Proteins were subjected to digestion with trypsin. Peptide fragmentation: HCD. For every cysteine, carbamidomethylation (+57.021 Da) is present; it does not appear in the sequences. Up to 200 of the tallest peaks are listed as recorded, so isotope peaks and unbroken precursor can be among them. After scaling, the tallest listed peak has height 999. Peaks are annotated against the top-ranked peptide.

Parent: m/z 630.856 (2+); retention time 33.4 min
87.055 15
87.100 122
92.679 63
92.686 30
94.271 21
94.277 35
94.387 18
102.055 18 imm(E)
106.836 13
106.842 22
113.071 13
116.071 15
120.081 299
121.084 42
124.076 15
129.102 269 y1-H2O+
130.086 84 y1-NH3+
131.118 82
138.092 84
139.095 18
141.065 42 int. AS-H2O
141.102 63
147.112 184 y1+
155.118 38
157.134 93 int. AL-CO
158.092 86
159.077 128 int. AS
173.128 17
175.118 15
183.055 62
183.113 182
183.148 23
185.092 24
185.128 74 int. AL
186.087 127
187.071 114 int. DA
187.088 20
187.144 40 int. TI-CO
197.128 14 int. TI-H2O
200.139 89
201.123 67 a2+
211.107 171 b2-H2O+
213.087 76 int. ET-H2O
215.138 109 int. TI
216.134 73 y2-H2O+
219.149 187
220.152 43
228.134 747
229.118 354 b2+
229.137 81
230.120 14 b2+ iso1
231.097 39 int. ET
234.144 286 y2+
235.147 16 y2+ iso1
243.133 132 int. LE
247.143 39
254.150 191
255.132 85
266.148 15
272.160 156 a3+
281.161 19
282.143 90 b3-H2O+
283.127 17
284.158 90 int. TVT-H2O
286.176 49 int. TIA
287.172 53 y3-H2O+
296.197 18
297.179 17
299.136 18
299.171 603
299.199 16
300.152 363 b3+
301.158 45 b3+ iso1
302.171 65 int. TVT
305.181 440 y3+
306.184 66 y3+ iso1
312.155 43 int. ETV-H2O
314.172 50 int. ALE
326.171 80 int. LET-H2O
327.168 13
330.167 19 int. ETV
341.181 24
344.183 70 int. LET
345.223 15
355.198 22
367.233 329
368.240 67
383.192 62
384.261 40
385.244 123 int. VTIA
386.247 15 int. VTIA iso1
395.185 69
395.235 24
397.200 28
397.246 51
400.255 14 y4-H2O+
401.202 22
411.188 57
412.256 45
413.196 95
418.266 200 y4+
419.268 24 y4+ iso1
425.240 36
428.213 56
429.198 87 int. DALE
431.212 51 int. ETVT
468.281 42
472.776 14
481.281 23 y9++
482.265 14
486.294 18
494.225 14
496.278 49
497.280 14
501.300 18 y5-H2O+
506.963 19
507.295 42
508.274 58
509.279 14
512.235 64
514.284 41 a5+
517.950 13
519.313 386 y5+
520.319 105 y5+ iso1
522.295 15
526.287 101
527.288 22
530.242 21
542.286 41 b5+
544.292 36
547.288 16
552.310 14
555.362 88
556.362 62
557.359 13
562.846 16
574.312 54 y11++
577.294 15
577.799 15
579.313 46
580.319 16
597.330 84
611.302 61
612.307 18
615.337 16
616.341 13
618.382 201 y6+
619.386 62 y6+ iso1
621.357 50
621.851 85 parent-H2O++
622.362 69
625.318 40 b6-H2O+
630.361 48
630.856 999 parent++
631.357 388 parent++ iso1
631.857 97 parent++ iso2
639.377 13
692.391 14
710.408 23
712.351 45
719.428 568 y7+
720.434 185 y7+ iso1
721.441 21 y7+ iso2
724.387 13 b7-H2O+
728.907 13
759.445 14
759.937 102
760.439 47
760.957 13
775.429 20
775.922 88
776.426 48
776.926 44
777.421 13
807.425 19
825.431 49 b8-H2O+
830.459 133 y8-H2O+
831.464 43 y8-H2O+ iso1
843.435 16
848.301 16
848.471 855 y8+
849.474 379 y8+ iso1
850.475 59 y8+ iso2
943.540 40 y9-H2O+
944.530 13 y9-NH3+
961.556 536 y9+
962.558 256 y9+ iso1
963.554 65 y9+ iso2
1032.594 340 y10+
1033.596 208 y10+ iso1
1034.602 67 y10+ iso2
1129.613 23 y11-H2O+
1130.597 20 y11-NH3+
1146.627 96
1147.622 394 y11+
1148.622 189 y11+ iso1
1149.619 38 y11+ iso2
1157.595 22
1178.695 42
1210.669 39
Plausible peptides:
1. IDALETVTIASK: confident
Mods: none
Explained intensity: 63%
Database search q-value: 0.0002
Measured neutral mass: 1259.697 Da
Order not shown by the fragments: none